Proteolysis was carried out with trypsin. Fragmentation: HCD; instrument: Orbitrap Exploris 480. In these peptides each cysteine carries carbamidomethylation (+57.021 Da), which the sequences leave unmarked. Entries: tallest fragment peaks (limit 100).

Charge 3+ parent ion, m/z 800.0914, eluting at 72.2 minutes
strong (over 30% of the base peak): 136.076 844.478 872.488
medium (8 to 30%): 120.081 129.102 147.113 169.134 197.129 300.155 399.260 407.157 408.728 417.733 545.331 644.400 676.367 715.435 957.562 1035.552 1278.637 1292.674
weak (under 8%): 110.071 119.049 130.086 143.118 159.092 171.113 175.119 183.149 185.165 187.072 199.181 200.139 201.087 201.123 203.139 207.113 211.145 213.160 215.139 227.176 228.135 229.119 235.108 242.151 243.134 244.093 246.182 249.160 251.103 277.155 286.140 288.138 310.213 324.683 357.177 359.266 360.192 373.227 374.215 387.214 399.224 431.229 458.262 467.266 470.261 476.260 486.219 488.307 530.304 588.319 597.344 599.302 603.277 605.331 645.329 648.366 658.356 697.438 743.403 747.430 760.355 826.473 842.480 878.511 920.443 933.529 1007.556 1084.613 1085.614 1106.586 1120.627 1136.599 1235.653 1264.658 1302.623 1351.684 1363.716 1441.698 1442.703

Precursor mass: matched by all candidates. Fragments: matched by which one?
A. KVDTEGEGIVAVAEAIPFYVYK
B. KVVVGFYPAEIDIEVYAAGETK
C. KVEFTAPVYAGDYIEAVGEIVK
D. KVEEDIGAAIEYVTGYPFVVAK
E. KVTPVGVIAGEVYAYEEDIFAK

Answer: C

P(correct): 99%
Peak assignments:
- 120.081: imm F
- 129.102: y1-H2O
- 130.086: y1-NH3
- 136.076: imm Y
- 143.118: internal-AV-CO
- 147.113: y1
- 169.134: internal-PV-CO
- 171.113: internal-AV
- 185.165: internal-IV-CO
- 187.072: internal-GE
- 197.129: internal-PV
- 201.087: internal-EA
- 201.123: internal-VE-CO
- 207.113: internal-YA-CO
- 211.145: b2-NH3
- 213.160: internal-IV
- 215.139: internal-IE-CO
- 228.135: internal-AVG
- 229.119: internal-VE
- 235.108: internal-YA
- 243.134: internal-IE
- 244.093: internal-AGD
- 246.182: y2
- 249.160: internal-YI-CO
- 277.155: internal-YI
- 286.140: internal-VGE
- 300.155: internal-EAV
- 357.177: internal-EAVG
- 359.266: y3
- 360.192: internal-PVY
- 387.214: b7 2+
- 399.224: internal-VGEI
- 407.157: internal-YAGD
- 431.229: internal-APVY
- 488.307: y4
- 545.331: y5
- 603.277: internal-PVYAGD
- 605.331: b5
- 644.400: y6
- 658.356: b6-H2O
- 676.367: b6
- 715.435: y7
- 826.473: y8-H2O
- 844.478: y8
- 872.488: b8
- 957.562: y9
- 1007.556: a9
- 1035.552: b9
- 1106.586: b10
- 1120.627: y10
- 1235.653: y11
- 1278.637: b12
- 1292.674: y12
- 1363.716: y13
- 1441.698: b13
- 1442.703: b13 isotope